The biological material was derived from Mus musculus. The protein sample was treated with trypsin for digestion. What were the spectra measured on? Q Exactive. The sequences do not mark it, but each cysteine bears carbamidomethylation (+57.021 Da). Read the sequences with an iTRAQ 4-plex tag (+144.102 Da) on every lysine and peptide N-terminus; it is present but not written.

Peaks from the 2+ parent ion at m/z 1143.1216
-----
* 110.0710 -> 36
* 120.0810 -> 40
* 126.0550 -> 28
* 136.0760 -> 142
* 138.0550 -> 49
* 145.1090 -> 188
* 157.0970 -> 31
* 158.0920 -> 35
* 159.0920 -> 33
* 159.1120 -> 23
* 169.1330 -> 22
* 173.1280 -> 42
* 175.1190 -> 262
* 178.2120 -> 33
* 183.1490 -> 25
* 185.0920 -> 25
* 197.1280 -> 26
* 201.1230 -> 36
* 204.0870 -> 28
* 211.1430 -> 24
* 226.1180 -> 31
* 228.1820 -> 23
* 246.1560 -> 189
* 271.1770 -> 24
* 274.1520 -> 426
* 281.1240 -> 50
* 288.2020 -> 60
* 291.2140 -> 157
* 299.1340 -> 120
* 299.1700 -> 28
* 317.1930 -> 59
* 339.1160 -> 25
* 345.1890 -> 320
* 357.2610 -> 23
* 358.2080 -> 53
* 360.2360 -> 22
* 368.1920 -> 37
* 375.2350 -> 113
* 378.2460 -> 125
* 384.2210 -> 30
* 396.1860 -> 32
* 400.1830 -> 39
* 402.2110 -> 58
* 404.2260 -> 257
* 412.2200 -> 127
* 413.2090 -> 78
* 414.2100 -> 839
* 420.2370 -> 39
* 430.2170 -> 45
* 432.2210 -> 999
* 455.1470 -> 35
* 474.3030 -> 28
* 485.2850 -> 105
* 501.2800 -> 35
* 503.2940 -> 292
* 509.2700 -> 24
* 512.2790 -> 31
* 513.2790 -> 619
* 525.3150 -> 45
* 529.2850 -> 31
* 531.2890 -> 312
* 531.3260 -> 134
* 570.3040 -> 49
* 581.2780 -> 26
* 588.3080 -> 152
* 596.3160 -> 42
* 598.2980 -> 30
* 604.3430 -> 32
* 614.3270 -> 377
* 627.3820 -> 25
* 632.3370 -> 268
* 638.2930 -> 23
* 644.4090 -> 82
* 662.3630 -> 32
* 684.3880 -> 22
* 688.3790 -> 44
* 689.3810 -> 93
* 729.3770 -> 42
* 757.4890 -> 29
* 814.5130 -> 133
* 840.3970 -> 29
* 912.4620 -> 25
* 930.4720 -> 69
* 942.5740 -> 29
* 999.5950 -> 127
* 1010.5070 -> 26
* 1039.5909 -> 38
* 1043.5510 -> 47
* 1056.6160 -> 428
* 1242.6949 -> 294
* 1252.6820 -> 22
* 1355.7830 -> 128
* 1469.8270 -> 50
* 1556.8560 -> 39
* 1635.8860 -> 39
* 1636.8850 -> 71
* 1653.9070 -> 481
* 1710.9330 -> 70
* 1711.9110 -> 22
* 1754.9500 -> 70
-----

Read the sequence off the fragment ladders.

Given a precursor m/z of 1143.1216 and a charge of 2+, the neutral mass equals 2284.229 Da.

Reading from the C-terminal end, the y series starts at water plus a proton (19.018):
y1 175.1190: +156.1012 = R
y2 288.2020: +113.0830 = L/I
y3 375.2350: +87.0330 = S
y4 474.3030: +99.0680 = V
y5 531.3260: +57.0230 = G
y6 644.4090: +113.0830 = L/I
y7 757.4890: +113.0800 = L/I
y8 814.5130: +57.0240 = G
y9 942.5740: +128.0610 = Q
y10 999.5950: +57.0210 = G
y11 1056.6160: +57.0210 = G
y12 1242.6949: +186.0789 = W
y13 1355.7830: +113.0881 = L/I
y14 1469.8270: +114.0440 = N
y15 1556.8560: +87.0290 = S
y16 1653.9070: +97.0510 = P
From the final y ion to the full peptide (MH+): 631.33 = a gap, not read here

The b ions, taken from the N-terminus, build up from a proton (1.007):
b1 274.1520: +273.1447 = E with the terminal +144.10
b2 345.1890: +71.0370 = A
b3 432.2210: +87.0320 = S
b4 531.2890: +99.0680 = V
b5 632.3370: +101.0480 = T
b? 930.4720: +298.1350 = a gap, not read here
b? 1043.5510: +113.0790 = L/I

The matching sequence is EASVTPSNLWGGQGLLGVSIR, which has a calculated mass of 2284.230 Da. Caveat: nothing in these steps tells L from I.

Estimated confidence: firm
Ions assigned: cleaved tag 145.1090, internal GV 157.0970, y1-NH3 158.0920, imm W 159.0920, internal VT-CO 173.1280, y1 175.1190, internal PS 185.0920, internal VT 201.1230, a1 246.1560, y2-NH3 271.1770, b1 274.1520, internal PSN-H2O 281.1240, y2 288.2020, internal PSN 299.1340, internal QGL 299.1700, a2 317.1930, b2 345.1890, y3-NH3 358.2080, y3 375.2350, internal TPSN 400.1830, a3 404.2260, internal PSNL 412.2200, b3-H2O 414.2100, b3 432.2210, y4 474.3030, a4 503.2940, b4-H2O 513.2790, b4 531.2890, y5 531.3260, internal PSNLW 598.2980, a5 604.3430, b5-H2O 614.3270, y6-NH3 627.3820, b5 632.3370, y6 644.4090, y7 757.4890, y8 814.5130, b8-H2O 912.4620, b8 930.4720, y9 942.5740, y10 999.5950, y11-NH3 1039.5909, b9 1043.5510, y11 1056.6160, y12 1242.6949, y13 1355.7830, y14 1469.8270, y15 1556.8560, y16-H2O 1635.8860, y16-NH3 1636.8850, y16 1653.9070